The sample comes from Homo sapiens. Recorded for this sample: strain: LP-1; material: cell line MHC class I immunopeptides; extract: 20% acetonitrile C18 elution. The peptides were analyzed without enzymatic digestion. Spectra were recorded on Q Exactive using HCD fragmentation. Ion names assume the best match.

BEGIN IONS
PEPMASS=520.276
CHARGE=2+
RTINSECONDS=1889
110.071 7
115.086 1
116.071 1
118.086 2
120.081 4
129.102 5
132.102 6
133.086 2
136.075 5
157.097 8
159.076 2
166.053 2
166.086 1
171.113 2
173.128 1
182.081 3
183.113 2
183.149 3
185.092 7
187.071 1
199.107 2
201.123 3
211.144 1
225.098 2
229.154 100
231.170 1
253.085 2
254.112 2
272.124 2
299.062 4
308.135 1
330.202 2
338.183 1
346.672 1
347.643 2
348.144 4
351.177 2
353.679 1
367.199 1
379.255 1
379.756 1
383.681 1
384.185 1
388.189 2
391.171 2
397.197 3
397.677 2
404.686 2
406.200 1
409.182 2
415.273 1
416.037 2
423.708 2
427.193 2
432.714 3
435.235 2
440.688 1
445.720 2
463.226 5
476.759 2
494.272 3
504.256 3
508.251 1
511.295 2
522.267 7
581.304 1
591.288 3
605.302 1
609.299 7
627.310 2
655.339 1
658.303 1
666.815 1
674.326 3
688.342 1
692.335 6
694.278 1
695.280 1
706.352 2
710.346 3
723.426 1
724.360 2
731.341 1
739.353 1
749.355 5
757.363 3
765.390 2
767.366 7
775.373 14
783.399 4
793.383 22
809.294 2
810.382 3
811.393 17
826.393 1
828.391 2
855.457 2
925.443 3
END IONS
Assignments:
229.154: y2
793.383: b8-H2O
811.393: b8
157.097: a2
522.267: b5
609.299: b6
110.071: imm(H)
185.092: b2
692.335: b7-H2O
132.102: y1
783.399: a8
504.256: b5-H2O
201.123: internal SI
494.272: a5
591.288: b6-H2O
397.197: b8-H2O²⁺
710.346: b7
330.202: y3
445.720: b9-H2O²⁺
855.457: y8
225.098: internal HS
427.193: internal HSTT
272.124: b3
476.759: y9²⁺
199.107: internal TP
183.113: internal SI-H2O
435.235: internal PSIH
254.112: b3-H2O
171.113: internal TP-CO
338.183: internal SIH
655.339: y6
211.144: y2-H2O
367.199: b4-H2O
346.672: b7-H2O²⁺
406.200: b8²⁺
173.128: internal SI-CO
581.304: a6
Peptide call: SPSIHSTTPL
Confidence: 99%
Mods: none
Molecular formula: C45H74N12O16
Share of listed intensity explained: 63%
Bond coverage: 9 of 9
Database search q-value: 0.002
Taxon: Homo sapiens
Observed mass: 1038.537 Da